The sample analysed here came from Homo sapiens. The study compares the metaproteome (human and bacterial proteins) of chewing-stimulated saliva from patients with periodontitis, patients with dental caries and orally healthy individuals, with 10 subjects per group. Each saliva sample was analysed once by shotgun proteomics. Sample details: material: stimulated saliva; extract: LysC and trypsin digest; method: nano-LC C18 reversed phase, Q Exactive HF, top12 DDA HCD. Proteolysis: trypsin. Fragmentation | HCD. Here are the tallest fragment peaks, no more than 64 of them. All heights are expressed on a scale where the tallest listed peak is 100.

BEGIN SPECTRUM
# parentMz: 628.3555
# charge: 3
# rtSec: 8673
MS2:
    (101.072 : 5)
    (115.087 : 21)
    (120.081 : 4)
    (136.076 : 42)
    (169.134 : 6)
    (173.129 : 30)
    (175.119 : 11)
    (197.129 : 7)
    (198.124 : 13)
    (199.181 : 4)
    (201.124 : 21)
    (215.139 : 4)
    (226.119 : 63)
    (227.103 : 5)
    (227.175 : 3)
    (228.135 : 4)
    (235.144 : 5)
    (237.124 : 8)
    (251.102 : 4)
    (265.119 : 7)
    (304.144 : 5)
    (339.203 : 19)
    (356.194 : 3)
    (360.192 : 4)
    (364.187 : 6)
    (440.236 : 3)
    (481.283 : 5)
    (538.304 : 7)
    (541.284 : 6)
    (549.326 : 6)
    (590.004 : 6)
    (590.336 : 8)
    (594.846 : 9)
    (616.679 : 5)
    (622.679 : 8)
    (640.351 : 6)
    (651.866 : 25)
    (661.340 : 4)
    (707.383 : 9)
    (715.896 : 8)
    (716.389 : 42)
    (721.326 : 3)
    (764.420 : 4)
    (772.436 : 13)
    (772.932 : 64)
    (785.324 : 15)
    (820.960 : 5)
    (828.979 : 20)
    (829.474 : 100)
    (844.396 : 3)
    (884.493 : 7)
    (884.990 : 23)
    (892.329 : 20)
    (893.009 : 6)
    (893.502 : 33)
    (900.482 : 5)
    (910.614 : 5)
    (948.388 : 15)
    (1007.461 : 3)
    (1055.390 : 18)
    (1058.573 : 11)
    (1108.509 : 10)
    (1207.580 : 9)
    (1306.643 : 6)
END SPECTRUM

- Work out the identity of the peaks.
  immonium Q (101.072), immonium F (120.081), y1 (175.119), a2 (198.124), int. LL-CO (199.181), b2 (226.119), int. LL (227.175), int. NI (228.135), b3 (339.203), y8^2 (481.283), y9^2 (538.304), y4 (549.326), y10^2 (594.846), precursor-NH3^3 (622.679), y11^2 (651.866), y5-NH3 (661.340), y12-H2O^2 (707.383), y12^2 (716.389), y13-NH3^2 (764.420), y13^2 (772.932), y14-NH3^2 (820.960), y14^2 (829.474), y15-H2O^2 (884.493), y15-NH3^2 (884.990), y15^2 (893.502), y9-NH3 (1058.573)

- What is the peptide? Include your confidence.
  PQLLQ[Deamidated]NINGIIEAFRR, probability 95%